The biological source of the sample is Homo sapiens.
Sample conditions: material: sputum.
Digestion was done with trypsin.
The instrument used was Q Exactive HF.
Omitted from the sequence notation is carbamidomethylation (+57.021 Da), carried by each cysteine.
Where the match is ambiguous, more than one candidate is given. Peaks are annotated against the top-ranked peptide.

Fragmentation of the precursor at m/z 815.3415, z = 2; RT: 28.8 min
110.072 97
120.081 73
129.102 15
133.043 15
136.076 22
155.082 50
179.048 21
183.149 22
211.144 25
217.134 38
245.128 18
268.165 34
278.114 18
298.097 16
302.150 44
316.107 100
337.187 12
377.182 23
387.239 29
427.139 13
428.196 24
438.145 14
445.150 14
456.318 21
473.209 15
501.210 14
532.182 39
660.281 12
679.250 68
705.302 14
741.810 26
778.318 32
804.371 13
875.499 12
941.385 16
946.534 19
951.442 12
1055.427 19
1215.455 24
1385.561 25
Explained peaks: y1 = 179.048, y2 = 316.107, y3 = 445.150, y4 = 532.182, y5 = 679.250, y6 = 778.318, y7 = 941.385, y8 = 1055.427, y9 = 1215.455, y11 = 1385.561, y12²⁺ = 741.810, b2 = 245.128, b3 = 302.150, b8 = 951.442, y2-H2O = 298.097, y3-H2O = 427.139, a2 = 217.134, internal PG = 155.082, internal PGL = 268.165, internal NY = 278.114, internal NYV = 377.182, internal PGLC = 428.196, internal CNY = 438.145, internal FSEH = 501.210, internal PGLCNY = 705.302, imm H = 110.072, imm F = 120.081, imm C(cam) = 133.043, imm Y = 136.076
Best match: FPGLCNYVFSEHC
Assignment confidence: near certain, 99%
PTMs: only the fixed ones
Elemental formula: C73H100N18O21S2
Theoretical neutral mass: 1628.6752 Da
Error: -4.1 ppm
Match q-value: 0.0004
Precursor neutral mass: 1628.668 Da
Cleavage: one end was not made by the enzyme
Residues whose order the peaks leave open: none